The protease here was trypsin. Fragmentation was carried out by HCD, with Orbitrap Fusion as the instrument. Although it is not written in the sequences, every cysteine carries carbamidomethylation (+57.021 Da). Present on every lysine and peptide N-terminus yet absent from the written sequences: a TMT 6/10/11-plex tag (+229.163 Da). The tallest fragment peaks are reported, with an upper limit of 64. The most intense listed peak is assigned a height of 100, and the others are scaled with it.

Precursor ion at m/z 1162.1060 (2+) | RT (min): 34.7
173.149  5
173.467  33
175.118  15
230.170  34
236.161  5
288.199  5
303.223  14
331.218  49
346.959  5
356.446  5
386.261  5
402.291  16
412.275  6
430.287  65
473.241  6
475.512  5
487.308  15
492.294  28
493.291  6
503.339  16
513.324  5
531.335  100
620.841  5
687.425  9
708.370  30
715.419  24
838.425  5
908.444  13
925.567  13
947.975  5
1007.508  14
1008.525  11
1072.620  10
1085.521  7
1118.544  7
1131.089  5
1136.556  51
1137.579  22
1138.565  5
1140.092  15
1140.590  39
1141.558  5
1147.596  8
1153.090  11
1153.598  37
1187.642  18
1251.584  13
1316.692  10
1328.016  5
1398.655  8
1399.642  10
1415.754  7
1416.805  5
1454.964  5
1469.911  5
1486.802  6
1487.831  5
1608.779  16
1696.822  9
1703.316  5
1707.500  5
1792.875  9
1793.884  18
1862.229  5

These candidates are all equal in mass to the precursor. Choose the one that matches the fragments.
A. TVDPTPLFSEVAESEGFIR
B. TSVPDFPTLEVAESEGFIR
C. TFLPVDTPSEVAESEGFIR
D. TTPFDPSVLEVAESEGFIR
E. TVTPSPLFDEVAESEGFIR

E, that is, TVTPSPLFDEVAESEGFIR. Matching b and y ions: 13 for A, 12 for B, 12 for C, 12 for D and 21 for E.

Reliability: very high, 99%
Identified fragments: 175.118 is y1 | 288.199 is y2 | 492.294 is y4 | 708.370 is y6 | 908.444 is y8 | 1007.508 is y9 | 1136.556 is y10 | 1251.584 is y11 | 1398.655 is y12 | 1608.779 is y14 | 1792.875 is y16 | 331.218 is b1 | 430.287 is b2 | 531.335 is b3 | 715.419 is b5 | 925.567 is b7 | 1072.620 is b8 | 1187.642 is b9 | 1316.692 is b10 | 1415.754 is b11 | 1486.802 is b12 | 1118.544 is y10-H2O | 412.275 is b2-H2O | 513.324 is b3-H2O | 303.223 is a1 | 402.291 is a2 | 503.339 is a3 | 687.425 is a5 | 1153.090 is prec-H2O++ | 1153.598 is prec-NH3++ | 473.241 is PLFD internal | 230.170 is whole tag | 1793.884 is y16 isotope